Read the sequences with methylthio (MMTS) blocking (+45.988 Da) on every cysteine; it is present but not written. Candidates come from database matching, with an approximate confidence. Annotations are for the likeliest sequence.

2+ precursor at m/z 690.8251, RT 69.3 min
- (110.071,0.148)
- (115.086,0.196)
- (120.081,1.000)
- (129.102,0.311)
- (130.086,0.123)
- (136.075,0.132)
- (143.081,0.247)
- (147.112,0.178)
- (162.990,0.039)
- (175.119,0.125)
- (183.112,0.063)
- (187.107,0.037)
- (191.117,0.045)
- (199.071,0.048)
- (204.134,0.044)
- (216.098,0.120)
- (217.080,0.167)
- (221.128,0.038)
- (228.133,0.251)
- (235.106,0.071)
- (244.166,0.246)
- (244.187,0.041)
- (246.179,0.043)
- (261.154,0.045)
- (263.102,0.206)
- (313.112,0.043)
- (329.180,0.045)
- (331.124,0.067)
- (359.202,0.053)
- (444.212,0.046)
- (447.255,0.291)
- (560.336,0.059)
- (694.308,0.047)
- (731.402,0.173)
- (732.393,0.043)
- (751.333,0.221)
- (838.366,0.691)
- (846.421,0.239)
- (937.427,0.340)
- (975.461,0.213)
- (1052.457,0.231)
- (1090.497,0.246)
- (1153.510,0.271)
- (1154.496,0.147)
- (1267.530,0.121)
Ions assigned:
120.081  imm(F)
175.119  y1+
187.107  internal VS
199.071  internal TD-H2O
216.098  internal NT
217.080  internal TD
228.133  b2+
313.112  internal NTD-H2O
329.180  b3+
331.124  internal NTD
444.212  b4+
694.308  y5+
751.333  y6+
838.366  y7+
937.427  y8+
1052.457  y9+
1153.510  y10+
1267.530  y11+
Possible identities:
1. INTDVSGNEFER, almost certain, 99%
Modified residues: none | Explained intensity: 51% | Organism: Saccharomyces cerevisiae | Residues whose order the peaks leave open: N8-E11

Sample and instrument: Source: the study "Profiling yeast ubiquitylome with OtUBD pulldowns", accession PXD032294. Taxonomy: Saccharomyces cerevisiae. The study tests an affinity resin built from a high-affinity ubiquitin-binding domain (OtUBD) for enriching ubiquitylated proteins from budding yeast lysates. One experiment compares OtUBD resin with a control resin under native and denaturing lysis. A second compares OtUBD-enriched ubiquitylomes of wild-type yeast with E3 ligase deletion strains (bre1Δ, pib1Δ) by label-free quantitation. Recorded for this sample: material: whole cell lysate, affinity pulldown eluate; medium: YPD; time: mid-exponential phase. Enzymatic digestion was performed using trypsin. Note that the instrument was Q Exactive.